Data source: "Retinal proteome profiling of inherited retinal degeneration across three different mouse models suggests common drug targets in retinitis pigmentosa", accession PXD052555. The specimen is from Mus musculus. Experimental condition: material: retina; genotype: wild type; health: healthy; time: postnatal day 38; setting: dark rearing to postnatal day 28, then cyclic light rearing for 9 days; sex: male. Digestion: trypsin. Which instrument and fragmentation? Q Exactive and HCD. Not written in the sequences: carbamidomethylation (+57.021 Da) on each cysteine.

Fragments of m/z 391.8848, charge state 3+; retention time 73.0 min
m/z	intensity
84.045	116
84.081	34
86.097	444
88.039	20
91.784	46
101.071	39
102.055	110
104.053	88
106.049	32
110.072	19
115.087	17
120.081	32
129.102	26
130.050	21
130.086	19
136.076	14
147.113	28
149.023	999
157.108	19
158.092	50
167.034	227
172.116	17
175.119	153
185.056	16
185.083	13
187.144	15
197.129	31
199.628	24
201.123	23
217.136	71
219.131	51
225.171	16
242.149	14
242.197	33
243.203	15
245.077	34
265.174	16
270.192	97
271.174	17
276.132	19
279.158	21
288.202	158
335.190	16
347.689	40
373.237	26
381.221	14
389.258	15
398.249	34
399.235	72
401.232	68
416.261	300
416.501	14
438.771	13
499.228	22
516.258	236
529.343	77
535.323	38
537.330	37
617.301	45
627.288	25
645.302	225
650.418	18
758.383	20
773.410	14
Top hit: RLMDELQLR
Match confidence: 99%
Mods: none; Chemical formula: C49H88N16O15S; Theoretical neutral mass: 1172.6336 Da; Precursor error: -0.9 ppm; Intensity explained: 55%; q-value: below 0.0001; Protein match: Rod outer segment membrane protein 1 (Rom1, P32958); Position in protein: 157-165; Protein's organism: Mus musculus; Precursor neutral mass: 1172.633 Da; Order not shown by the fragments: R1-L2
Ion assignments: 84.045: immonium E-H2O, 86.097: immonium L/I, 88.039: immonium D, 101.071: immonium Q, 102.055: immonium E, 104.053: immonium M, 157.108: y1-H2O, 158.092: y1-NH3, 175.119: y1, 201.123: b3++, 242.149: LQ internal, 242.197: a2, 245.077: DE internal, 265.174: y4++, 270.192: b2, 271.174: y2-NH3, 288.202: y2, 373.237: a3, 398.249: y3-H2O, 399.235: y3-NH3, 401.232: b3, 416.261: y3, 499.228: b4-NH3, 516.258: b4, 529.343: y4, 627.288: b5-H2O, 645.302: b5, 758.383: b6, 773.410: y6